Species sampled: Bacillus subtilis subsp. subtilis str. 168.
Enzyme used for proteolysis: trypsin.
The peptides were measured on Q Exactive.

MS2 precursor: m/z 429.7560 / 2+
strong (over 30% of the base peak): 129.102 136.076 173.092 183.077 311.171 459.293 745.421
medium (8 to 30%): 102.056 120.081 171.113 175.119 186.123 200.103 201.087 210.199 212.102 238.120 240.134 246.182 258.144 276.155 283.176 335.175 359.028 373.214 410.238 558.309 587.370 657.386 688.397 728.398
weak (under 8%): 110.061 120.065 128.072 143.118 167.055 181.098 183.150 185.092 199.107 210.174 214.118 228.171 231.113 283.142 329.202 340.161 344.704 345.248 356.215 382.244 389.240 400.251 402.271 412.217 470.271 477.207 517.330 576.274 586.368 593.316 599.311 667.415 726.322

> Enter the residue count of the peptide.
Length: 8 residues.

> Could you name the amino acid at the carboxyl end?
Lysine, written K.

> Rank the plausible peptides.
LGNGKLEK (prob. 98%)

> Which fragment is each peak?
{"y1-H2O": 129.102, "y7": 745.421, "b6-H2O++": 283.176, "imm E": 102.056, "b2": 171.113, "y2-H2O": 258.144, "y7-NH3": 728.398, "y6": 688.397, "y7++": 373.214, "y2": 276.155, "a2": 143.118, "y3": 389.240, "b5": 470.271, "y6++": 344.704, "y4": 517.330}